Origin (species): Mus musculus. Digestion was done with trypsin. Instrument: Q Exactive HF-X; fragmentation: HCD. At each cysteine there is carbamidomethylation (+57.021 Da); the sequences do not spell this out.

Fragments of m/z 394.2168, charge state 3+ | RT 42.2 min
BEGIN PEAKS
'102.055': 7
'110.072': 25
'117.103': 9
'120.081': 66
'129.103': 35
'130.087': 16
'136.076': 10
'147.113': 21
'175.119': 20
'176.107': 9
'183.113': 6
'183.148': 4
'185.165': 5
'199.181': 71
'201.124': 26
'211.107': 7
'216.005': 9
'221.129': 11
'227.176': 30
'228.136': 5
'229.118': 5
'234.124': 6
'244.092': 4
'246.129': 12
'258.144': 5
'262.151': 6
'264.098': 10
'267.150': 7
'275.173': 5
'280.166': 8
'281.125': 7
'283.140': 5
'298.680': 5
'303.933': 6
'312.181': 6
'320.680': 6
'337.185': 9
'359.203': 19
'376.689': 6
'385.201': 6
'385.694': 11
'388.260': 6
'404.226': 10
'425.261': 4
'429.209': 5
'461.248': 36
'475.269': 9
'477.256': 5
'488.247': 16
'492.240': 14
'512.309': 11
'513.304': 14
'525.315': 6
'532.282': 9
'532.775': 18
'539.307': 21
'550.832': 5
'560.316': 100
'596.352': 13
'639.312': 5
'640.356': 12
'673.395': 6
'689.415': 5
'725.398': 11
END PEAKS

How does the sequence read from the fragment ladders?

The neutral mass calculated from the precursor m/z 394.2168 and charge 3+ is 1179.629 Da.

y ions: C-terminus first, starting mass water plus a proton (19.018):
y1 147.113: +128.095 = K
y2 275.173: +128.060 = Q
y3 388.260: +113.087 = L/I
y4 525.315: +137.055 = H
y5 596.352: +71.037 = A
y6 725.398: +129.046 = E
Mass difference, last y ion to MH+: 455.24 = an unresolved gap

These singly charged ions give only part of the sequence: [455.24 Da]EAHLQK. L = Leu or Ile.

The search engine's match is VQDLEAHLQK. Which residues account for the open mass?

The gap of 455.24 is VQDL, calculated 455.238.
Whole peptide: calculated 1179.625 Da, measured 1179.629.

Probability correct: 0.99
Marked peaks: 147.113 y1, 275.173 y2, 388.260 y3, 525.315 y4, 596.352 y5, 298.680 y5++, 725.398 y6, 280.166 y7+++, 477.256 y8++, 228.136 b2, 129.103 y1-H2O, 130.087 y1-NH3, 258.144 y2-NH3, 532.282 y9-H2O++, 532.775 y9-NH3++, 211.107 b2-NH3, 102.055 imm E, 110.072 imm H
Likely co-fragmented peptide: LIVGTAGR [z=2] - 175.119 y1, 227.176 b2, 404.226 y4, 461.248 y5, 560.316 y6, 673.395 y7